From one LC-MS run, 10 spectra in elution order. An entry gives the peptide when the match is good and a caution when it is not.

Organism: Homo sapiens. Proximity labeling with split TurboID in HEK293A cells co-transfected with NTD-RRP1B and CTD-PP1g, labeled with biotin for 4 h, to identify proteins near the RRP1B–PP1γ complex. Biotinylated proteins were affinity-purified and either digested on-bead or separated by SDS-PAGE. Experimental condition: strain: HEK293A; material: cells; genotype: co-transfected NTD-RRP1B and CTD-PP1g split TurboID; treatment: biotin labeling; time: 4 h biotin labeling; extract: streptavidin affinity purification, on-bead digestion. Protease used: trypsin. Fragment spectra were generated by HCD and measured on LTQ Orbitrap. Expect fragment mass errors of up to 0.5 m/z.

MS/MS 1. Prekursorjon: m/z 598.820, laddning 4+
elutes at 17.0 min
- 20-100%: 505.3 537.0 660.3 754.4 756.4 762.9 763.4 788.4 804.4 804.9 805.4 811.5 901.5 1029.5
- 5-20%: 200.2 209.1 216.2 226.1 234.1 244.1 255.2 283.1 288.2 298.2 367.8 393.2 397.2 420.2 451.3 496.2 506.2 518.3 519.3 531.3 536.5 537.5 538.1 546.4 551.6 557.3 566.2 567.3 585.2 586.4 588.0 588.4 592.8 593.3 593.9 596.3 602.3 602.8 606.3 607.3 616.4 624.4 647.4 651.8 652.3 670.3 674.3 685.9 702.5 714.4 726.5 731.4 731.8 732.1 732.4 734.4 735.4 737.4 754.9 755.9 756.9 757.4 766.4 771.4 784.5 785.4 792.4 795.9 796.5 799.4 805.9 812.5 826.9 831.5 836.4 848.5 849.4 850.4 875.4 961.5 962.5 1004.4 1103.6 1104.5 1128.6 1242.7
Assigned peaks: 234.1 [y2], 505.3 [y5], 606.3 [y6], 734.4 [y7], 367.8 [y7++], 849.4 [y8], 962.5 [y9], 804.9 [y16++], 200.2 [b2], 647.4 [b7], 784.5 [b8], 567.3 [b12++], 602.3 [b13++], 651.8 [b14++], 216.2 [y2-H2O], 831.5 [y8-H2O], 766.4 [b8-H2O], 961.5 [b10-NH3], 593.3 [b13-H2O++], 763.4 [b16-H2O++], 756.4 [y15++ or a8], 506.2 [y5 isotope], 785.4 [b8 isotope], 850.4 [y8 isotope]
Top hit: AKSSTATHPPGPAVQLN[Deamidated]KTPSSSK
Estimated confidence: medium, 75%
Could also be: AKSSTATHPPGPAVQLNKTPSSSK with an M+1 precursor, very low, 15%

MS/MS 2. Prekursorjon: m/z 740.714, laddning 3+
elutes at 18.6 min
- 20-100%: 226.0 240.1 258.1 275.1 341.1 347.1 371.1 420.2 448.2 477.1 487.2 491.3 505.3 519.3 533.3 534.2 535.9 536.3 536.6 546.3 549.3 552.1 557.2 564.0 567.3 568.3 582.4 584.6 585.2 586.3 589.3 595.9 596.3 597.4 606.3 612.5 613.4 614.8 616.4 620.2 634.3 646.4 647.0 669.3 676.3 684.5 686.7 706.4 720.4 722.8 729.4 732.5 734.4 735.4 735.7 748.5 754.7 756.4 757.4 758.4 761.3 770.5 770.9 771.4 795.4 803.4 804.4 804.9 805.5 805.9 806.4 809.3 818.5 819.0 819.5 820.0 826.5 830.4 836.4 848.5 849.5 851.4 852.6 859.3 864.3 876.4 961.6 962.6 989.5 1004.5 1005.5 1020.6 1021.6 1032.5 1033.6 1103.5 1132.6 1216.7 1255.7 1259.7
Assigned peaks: 505.3 [y5], 606.3 [y6], 876.4 [y8], 989.5 [y9], 1216.7 [y11], 818.5 [y16++], 546.3 [y16+++], 347.1 [b4], 448.2 [b5], 585.2 [b6], 836.4 [b9], 1004.5 [b11], 1103.5 [b12], 616.4 [b13++], 258.1 [b3-H2O], 761.3 [b8-H2O], 1005.5 [b11 isotope]
Top hit: SSTATHPPGPAVQLNK[Formyl]TPSSSK
Estimated confidence: low, 55%
Could also be: SSTATHPPGPAVQLNKTPSS[Formyl]SK, very low, 10%; SSTATHPPGPAVQLNKTPSSS[Formyl]K, very low, 10%; SSTATHPPGPAVQLNKTPS[Formyl]SSK, very low, 10%

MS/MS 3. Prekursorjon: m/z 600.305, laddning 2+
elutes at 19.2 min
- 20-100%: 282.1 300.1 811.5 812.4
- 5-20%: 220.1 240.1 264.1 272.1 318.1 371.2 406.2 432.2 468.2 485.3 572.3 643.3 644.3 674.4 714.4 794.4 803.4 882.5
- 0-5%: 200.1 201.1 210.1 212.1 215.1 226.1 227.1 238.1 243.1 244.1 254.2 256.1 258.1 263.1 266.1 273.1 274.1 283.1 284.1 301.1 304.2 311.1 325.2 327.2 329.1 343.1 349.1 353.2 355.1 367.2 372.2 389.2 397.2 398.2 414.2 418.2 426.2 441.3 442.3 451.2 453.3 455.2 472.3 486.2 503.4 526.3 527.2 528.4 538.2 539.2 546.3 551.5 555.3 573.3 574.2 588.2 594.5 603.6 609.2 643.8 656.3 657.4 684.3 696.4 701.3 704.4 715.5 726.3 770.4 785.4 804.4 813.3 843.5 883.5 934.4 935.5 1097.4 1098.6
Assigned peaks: 485.3 [y4], 572.3 [y5], 643.3 [y6], 714.4 [y7], 811.5 [y8], 406.2 [y8++], 882.5 [y9], 318.1 [b3], 389.2 [b4], 555.3 [y5-NH3], 696.4 [y7-H2O], 300.1 [b3-H2O], 371.2 [b4-H2O], 372.2 [b4-H2O isotope], 573.3 [y5 isotope], 715.5 [y7 isotope], 883.5 [y9 isotope]
Top hit: [Formyl]-TSTAPAASPNVR
Estimated confidence: low, 60%
Could also be: TS[Formyl]TAPAASPNVR, very low, 20%; TST[Formyl]APAASPNVR, very low, 10%

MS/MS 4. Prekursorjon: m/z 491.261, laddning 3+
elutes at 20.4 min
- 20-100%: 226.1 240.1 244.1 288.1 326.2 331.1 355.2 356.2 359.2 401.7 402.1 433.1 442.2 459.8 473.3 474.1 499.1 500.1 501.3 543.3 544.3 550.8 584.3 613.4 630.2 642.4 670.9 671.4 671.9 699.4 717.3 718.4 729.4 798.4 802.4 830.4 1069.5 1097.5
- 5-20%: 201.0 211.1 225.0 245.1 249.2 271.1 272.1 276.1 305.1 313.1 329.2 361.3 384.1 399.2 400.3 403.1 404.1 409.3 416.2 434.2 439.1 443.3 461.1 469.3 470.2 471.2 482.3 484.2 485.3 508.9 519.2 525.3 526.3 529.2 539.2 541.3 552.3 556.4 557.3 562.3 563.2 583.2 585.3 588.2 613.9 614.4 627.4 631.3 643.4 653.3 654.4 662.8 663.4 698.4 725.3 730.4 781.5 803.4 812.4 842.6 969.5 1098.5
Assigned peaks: 244.1 [y2], 543.3 [y5], 642.4 [y6], 613.4 [y12++], 670.9 [y13++], 717.3 [b7], 359.2 [b7++], 830.4 [b8], 550.8 [b11++], 663.4 [b13++], 226.1 [y2-H2O], 469.3 [y4-NH3], 525.3 [y5-H2O], 442.2 [b4-H2O], 276.1 [a3], 812.4 [y8 or b8-H2O], 443.3 [b4-H2O isotope], 544.3 [y5 isotope], 643.4 [y6 isotope], 718.4 [b7 isotope]
Top hit: MN[Deamidated]GRTVGIVGNQPK
Estimated confidence: fairly high, 95%

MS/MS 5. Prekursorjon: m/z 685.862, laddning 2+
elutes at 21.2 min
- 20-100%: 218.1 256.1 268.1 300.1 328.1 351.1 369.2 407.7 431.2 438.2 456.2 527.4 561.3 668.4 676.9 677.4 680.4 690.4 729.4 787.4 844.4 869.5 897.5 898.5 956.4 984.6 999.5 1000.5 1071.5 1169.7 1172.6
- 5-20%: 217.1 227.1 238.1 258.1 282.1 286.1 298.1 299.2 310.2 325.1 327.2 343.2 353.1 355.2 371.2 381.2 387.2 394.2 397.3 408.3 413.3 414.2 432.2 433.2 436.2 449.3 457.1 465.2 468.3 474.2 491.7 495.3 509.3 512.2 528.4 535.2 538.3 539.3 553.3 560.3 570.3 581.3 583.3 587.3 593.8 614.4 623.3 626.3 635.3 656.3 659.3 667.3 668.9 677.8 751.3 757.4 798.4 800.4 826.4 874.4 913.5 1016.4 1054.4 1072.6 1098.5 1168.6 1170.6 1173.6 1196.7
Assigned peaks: none made
Top hit: none found

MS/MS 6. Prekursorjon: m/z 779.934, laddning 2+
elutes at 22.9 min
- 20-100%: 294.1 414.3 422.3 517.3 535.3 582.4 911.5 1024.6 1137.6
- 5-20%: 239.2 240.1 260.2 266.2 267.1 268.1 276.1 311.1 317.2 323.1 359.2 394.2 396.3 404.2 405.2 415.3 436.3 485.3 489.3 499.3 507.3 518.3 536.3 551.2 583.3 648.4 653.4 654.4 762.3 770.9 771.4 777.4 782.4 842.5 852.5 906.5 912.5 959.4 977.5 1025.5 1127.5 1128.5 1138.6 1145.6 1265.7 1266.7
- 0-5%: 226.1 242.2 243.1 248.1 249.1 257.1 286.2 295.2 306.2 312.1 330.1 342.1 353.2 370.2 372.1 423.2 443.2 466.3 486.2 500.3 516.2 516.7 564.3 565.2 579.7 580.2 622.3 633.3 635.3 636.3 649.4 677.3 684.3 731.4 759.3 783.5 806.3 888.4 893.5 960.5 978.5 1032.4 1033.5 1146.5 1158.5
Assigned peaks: 260.2 [y2], 317.2 [y3], 414.3 [y4], 485.3 [y5], 582.4 [y6], 653.4 [y7], 782.4 [y8], 911.5 [y9], 1024.6 [y10], 1137.6 [y11], 1265.7 [y12], 294.1 [b2], 422.3 [b3], 535.3 [b4], 648.4 [b5], 777.4 [b6], 906.5 [b7], 977.5 [b8], 1145.6 [b10], 242.2 [y2-H2O], 396.3 [y4-H2O], 893.5 [y9-H2O], 276.1 [b2-H2O], 404.2 [b3-H2O], 517.3 [b4-H2O], 759.3 [b6-H2O], 888.4 [b7-H2O], 959.4 [b8-H2O], 1127.5 [b10-H2O], 1128.5 [b10-NH3], 266.2 [a2], 394.2 [a3], 507.3 [a4], 770.9 [parent-H2O++], 415.3 [y4 isotope], 423.2 [b3 isotope], 536.3 [b4 isotope], 583.3 [y6 isotope], 649.4 [b5 isotope], 654.4 [y7 isotope], 783.5 [y8 isotope], 912.5 [y9 isotope], 978.5 [b8 isotope], 1025.5 [y10 isotope], 1138.6 [y11 isotope], 1146.5 [b10 isotope], 1266.7 [y12 isotope]
Top hit: [Formyl]-HQKIIEEAPAPGIK
Estimated confidence: medium, 70%

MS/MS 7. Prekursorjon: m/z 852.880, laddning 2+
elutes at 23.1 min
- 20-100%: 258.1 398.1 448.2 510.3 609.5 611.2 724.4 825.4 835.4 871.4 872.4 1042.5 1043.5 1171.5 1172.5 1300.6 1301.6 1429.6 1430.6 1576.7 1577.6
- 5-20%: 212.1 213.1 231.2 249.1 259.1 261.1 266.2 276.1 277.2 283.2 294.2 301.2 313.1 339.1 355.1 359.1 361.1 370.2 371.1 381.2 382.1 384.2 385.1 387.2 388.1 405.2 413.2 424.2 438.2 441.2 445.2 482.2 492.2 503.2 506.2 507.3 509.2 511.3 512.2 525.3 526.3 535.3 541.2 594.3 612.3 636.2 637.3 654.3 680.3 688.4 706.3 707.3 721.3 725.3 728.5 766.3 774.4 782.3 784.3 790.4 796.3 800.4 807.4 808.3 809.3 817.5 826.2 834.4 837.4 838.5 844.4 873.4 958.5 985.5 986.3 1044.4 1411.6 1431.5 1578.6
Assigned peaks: 361.1 [y3], 448.2 [y4], 611.2 [y5], 774.4 [y6], 871.4 [y7], 985.5 [y8], 1042.5 [y9], 1171.5 [y10], 1300.6 [y11], 1429.6 [y12], 1576.7 [y13], 276.1 [b2], 405.2 [b3], 834.4 [b7], 594.3 [y5-NH3], 1411.6 [y12-H2O], 258.1 [b2-H2O], 387.2 [b3-H2O], 506.2 [a4], 872.4 [y7 isotope], 1043.5 [y9 isotope], 1301.6 [y11 isotope], 1430.6 [y12 isotope], 1577.6 [y13 isotope]
Top hit: KFEEEGNPYYSS[Formyl]AR
Estimated confidence: medium, 75%
Could also be: KFEEEGNPYYS[Formyl]SAR, very low, 10%

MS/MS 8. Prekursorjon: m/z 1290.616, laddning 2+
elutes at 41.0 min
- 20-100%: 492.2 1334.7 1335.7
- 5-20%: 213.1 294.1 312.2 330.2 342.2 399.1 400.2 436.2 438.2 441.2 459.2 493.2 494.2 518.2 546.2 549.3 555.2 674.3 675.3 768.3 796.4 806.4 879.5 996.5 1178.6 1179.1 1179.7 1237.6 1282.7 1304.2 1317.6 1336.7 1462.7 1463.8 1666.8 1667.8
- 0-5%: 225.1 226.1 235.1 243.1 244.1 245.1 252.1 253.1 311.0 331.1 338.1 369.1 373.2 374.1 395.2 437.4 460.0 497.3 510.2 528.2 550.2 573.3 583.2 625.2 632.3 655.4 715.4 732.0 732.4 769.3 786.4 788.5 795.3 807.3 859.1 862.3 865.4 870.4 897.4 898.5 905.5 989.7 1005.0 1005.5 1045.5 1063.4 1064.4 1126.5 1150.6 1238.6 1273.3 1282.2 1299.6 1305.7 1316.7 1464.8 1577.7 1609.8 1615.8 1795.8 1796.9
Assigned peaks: 436.2 [y3], 549.3 [y4], 806.4 [y6], 905.5 [y7], 1150.6 [y10], 1237.6 [y11], 1334.7 [y12], 1462.7 [y13], 732.0 [y13++], 1609.8 [y14], 1666.8 [y15], 1795.8 [y16], 898.5 [y16++], 243.1 [b2], 330.2 [b3], 459.2 [b4], 573.3 [b5], 1045.5 [y9-H2O], 1316.7 [y12-H2O], 1317.6 [y12-NH3], 225.1 [b2-H2O], 312.2 [b3-H2O], 441.2 [b4-H2O], 555.2 [b5-H2O], 768.3 [b7-NH3], 897.4 [b8-NH3], 769.3 [b7-NH3 isotope], 807.3 [y6 isotope], 1238.6 [y11 isotope], 1335.7 [y12 isotope], 1463.8 [y13 isotope], 1667.8 [y15 isotope], 1796.9 [y16 isotope]
Top hit: [Formyl]-ITSENPDEGFKPSSGTVQELNFR
Estimated confidence: medium, 80%
Could also be: IT[Formyl]SENPDEGFKPSSGTVQELNFR, very low, 10%

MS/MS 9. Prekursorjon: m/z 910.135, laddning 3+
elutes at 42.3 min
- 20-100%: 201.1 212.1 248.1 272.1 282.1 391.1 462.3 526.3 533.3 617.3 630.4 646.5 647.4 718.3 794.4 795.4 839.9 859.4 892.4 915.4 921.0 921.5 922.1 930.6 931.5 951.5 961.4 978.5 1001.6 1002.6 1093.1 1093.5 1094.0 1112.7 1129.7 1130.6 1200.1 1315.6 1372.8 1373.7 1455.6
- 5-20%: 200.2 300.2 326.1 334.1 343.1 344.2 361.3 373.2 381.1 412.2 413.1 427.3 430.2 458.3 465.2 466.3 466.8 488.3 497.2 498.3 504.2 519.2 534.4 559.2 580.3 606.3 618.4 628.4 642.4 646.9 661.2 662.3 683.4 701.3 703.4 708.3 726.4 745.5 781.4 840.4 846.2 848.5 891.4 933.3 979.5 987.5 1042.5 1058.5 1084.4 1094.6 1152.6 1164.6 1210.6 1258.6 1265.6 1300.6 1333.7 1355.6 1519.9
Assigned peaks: 272.1 [y2], 466.8 [y7++], 726.4 [y12++], 839.9 [y14++], 921.0 [y15++], 978.5 [y16++], 1042.5 [y17++], 1093.1 [y18++], 1200.1 [y20++], 1300.6 [y22++], 200.2 [b2], 430.2 [b4], 1164.6 [b20++], 412.2 [b4-H2O], 413.1 [b4-NH3]
Top hit: QAETLTQDYIITPHALPMFREPR with an M+1 precursor
Estimated confidence: fairly high, 90%

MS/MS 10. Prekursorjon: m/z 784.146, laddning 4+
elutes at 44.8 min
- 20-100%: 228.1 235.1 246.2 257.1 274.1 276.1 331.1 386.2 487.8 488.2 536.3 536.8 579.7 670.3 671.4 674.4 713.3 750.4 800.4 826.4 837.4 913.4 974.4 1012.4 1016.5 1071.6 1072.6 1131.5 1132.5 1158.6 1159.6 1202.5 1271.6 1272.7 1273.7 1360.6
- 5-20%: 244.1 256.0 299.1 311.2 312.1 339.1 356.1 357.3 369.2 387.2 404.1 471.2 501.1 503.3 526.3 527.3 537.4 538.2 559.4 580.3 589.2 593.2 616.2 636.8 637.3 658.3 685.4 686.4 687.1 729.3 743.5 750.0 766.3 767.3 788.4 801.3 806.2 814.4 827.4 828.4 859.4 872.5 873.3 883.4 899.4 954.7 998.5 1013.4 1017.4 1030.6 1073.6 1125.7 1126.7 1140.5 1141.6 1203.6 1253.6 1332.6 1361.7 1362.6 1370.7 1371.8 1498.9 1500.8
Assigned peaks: 246.2 [y2], 559.4 [y5], 674.4 [y6], 837.4 [y7], 974.4 [y8], 487.8 [y8++], 1071.6 [y9], 1158.6 [y10], 1271.6 [y11], 1370.7 [y12], 1498.9 [y14], 750.0 [y14++], 814.4 [y15++], 274.1 [b3], 331.1 [b4], 788.4 [b8], 1016.5 [b10], 1131.5 [b11], 1202.5 [b12], 1360.6 [b14], 228.1 [y2-H2O], 1141.6 [y10-NH3], 256.0 [b3-H2O], 501.1 [b6-H2O], 1332.6 [a14], 1017.4 [b10 isotope], 1072.6 [y9 isotope], 1132.5 [b11 isotope], 1159.6 [y10 isotope], 1203.6 [b12 isotope], 1272.7 [y11 isotope], 1361.7 [b14 isotope]
Top hit: SGEGMGIRLDN[Deamidated]ASAFQGAVISPHYDSLLVK
Estimated confidence: fairly high, 90%